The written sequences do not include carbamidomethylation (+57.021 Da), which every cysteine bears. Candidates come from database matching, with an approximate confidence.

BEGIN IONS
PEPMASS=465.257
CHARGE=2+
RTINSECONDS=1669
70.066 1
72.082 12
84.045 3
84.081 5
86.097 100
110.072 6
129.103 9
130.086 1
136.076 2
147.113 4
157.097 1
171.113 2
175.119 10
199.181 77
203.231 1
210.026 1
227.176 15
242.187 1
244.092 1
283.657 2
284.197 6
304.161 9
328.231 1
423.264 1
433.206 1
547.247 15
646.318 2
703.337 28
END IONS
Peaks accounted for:
- immonium L/I, 86.097
- a2, 199.181
- y6, 703.337
- y4, 547.247
- b2, 227.176
- immonium V, 72.082
- y1, 175.119
- internal GV-CO, 129.103
- y2, 304.161
- b3, 284.197
- immonium E-H2O, 84.045
- y5, 646.318
- internal LG, 171.113
- internal NE, 244.092
- internal GV, 157.097
- y3, 433.206
First choice: LLGVNEER
How sure: 99%
Chemical formula: C39H68N12O14
Monoisotopic mass: 928.4978 Da
Explained intensity: 92%
Backbone bonds with an ion: 6 of 7
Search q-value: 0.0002
Measured neutral mass: 928.499 Da

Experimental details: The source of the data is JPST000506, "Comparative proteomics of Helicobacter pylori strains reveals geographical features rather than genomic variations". Sample conditions: organism: Helicobacter pylori. Peptides were generated by digestion with trypsin.